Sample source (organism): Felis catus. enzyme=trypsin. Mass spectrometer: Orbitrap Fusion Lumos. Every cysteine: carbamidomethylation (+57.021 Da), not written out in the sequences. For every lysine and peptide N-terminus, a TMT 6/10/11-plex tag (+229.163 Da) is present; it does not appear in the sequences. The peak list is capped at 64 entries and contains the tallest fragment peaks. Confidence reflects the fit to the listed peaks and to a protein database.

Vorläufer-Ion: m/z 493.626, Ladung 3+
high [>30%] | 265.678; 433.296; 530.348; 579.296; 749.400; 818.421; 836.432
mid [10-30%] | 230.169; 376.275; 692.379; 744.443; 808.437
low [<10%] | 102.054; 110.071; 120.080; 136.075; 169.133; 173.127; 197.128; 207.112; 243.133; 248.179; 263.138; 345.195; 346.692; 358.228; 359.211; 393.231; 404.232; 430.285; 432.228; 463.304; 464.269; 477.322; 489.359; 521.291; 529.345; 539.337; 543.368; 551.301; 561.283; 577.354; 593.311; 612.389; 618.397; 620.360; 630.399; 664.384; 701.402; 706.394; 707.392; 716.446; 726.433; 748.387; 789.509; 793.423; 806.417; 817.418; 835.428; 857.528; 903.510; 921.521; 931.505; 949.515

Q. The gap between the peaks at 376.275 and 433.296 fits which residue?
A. The residue mass of glycine (G) is 57.021, which matches the gap of 57.021.

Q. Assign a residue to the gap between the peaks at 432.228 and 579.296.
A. Between the peaks lies a gap of 147.068, matching phenylalanine (F), for which the residue mass is 147.068.

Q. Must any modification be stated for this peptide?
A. No, none to report.

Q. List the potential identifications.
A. DSFLGSIPGK
How sure: confident, 99%
Not ruled out: none in contention

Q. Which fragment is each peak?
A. 530.348: y3, 818.421: b6-H2O, 433.296: y2, 265.678: y3²⁺, 579.296: b3, 836.432: b6, 749.400: b5, 376.275: y1, 692.379: b4, 808.437: a6, 230.169: intact tag, 432.228: b2, 551.301: a3, 120.080: imm F, 664.384: a4, 345.195: b1, 921.521: a7, 931.505: b7-H2O, 404.232: a2, 949.515: b7, 561.283: b3-H2O